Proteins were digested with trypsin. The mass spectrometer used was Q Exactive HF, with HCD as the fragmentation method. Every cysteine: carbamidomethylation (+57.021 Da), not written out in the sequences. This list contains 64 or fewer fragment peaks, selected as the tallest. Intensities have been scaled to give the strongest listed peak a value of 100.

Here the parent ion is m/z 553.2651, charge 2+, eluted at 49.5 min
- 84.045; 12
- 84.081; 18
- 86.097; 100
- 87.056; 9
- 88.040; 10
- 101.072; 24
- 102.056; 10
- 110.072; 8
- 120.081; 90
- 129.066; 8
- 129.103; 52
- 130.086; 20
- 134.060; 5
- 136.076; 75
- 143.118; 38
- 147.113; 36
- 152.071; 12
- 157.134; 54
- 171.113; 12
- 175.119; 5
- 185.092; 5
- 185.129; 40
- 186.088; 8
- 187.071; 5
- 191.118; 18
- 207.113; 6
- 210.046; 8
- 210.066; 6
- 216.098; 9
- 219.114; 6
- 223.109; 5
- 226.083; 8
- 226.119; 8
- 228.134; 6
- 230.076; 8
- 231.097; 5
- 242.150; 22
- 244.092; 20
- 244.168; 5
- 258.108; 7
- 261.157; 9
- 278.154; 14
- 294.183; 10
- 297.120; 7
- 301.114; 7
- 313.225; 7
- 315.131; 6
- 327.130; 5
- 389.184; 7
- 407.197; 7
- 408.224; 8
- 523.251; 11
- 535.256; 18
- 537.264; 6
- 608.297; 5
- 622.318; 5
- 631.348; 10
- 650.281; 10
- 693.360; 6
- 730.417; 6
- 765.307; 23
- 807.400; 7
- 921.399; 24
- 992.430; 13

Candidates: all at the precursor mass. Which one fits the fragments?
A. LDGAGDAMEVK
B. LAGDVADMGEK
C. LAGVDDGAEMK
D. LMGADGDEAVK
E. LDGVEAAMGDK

The answer is LAGVDDGAEMK, option C.

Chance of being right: 0.99
Peak annotations:
- imm(L/I), 86.097
- a2, 157.134
- y1-H2O, 129.103
- b2, 185.129
- y1, 147.113
- y9, 921.399
- y7, 765.307
- b3, 242.150
- DGA internal, 244.092
- y1-NH3, 130.086
- y5, 535.256
- imm(K-NH3), 84.081
- y2, 278.154
- y10, 992.430
- imm(E-H2O), 84.045
- imm(E), 102.056
- imm(D), 88.040
- y6, 650.281
- y3-H2O, 389.184
- GAE internal, 258.108
- y3, 407.197
- AGV internal, 228.134